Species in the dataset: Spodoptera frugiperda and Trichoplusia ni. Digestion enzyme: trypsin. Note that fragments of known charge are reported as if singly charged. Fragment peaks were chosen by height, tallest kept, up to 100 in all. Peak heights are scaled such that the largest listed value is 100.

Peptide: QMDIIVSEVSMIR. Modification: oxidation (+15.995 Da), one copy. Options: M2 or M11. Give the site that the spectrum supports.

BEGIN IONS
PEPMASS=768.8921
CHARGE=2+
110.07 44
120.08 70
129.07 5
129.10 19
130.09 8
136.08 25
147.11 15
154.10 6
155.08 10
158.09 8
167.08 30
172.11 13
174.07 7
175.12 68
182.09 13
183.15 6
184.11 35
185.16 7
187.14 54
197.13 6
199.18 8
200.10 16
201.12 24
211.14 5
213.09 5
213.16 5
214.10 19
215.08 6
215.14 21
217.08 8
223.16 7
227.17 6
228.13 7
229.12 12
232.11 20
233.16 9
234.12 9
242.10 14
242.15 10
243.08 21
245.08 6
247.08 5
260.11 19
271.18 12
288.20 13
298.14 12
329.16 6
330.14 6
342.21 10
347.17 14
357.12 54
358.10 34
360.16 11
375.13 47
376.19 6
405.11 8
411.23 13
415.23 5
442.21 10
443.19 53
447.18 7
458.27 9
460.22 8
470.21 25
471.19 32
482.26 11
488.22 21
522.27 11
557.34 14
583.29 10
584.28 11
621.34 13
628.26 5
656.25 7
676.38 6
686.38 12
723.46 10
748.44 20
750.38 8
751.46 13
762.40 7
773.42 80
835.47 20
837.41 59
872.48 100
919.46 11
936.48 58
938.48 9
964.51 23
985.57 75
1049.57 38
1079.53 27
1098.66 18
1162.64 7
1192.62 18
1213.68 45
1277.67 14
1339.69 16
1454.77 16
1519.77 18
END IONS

Putting the modification on M11 matches b3 at 375.13, y7 at 837.41 and y8 at 936.48; putting it on M2 does not. The modification is on M11: QMDIIVSEVSM[Oxidation]IR.

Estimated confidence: 0.99
Labelled peaks:
158.09  y1-NH3
175.12  y1
232.11  a2
242.10  b2-H2O
243.08  b2-NH3
260.11  b2
271.18  y2-NH3
288.20  y2
357.12  b3-H2O
358.10  b3-NH3
360.16  internal MDI
375.13  b3
458.27  y4-CH4SO
460.22  a4
470.21  b4-H2O
471.19  b4-NH3
488.22  b4
522.27  y4
557.34  y5-CH4SO
583.29  b5-H2O
584.28  b5-NH3
621.34  y5
686.38  y6-CH4SO
750.38  y6
773.42  y7-CH4SO
837.41  y7
872.48  y8-CH4SO
919.46  y8-NH3
936.48  y8
985.57  y9-CH4SO
1049.57  y9
1098.66  y10-CH4SO
1213.68  y11-CH4SO
1277.67  y11